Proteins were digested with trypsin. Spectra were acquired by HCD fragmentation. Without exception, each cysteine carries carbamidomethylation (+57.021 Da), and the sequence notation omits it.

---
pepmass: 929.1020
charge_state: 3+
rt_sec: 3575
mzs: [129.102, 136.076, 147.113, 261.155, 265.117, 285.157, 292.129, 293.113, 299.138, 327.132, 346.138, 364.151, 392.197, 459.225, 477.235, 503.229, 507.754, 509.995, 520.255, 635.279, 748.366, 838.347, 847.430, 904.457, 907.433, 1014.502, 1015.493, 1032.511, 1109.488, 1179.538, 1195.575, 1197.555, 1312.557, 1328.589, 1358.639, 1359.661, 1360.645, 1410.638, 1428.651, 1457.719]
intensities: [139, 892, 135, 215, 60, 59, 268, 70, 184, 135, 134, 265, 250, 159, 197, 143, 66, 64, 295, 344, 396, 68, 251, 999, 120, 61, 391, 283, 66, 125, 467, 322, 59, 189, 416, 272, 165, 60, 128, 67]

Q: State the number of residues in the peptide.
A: Residues: 24.

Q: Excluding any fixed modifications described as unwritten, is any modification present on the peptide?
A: No, there is none to report.

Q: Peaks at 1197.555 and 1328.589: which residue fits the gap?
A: The spacing of 131.034 matches methionine (M), whose residue mass is 131.040.

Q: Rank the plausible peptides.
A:
  EYALLGNYDSAMVYYQGVLDQMNK: 99%

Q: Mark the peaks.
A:
- y1 +K, 147.113
- y2 +N, 261.155
- y3 +M, 392.197
- y4 +Q, 520.255
- y5 +D, 635.279
- y6 +L, 748.366
- y7 +V, 847.430
- y8 +G, 904.457
- y9 +Q, 1032.511
- y10 +Y, 1195.575
- y11 +Y, 1358.639
- y12 +V, 1457.719
- b2 +EY, 293.113
- b3 +A, 364.151
- b4 +L, 477.235
- b11, 1197.555
- b12 +M, 1328.589
- y1-H2O, 129.102
- y4-NH3, 503.229
- y9-H2O, 1014.502
- y9-NH3, 1015.493
- y9-H2O++, 507.754
- b3-H2O, 346.138
- b4-H2O, 459.225
- b10-NH3, 1109.488
- b11-H2O, 1179.538
- b13-NH3, 1410.638
- a2, 265.117
- LGN internal, 285.157
- YQ internal, 292.129
- YY-CO internal, 299.138
- YY internal, 327.132
- immonium Y, 136.076

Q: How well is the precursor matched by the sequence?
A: Error +2.4 ppm vs. calculated m/z 929.0998.

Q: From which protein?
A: Katanin p60 ATPase-containing subunit A1 (KATNA1, O75449), residues 15 to 38.

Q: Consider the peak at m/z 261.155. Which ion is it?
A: For m/z 261.155, the assignment is y2: the last 2 residues (NK), charge 1+.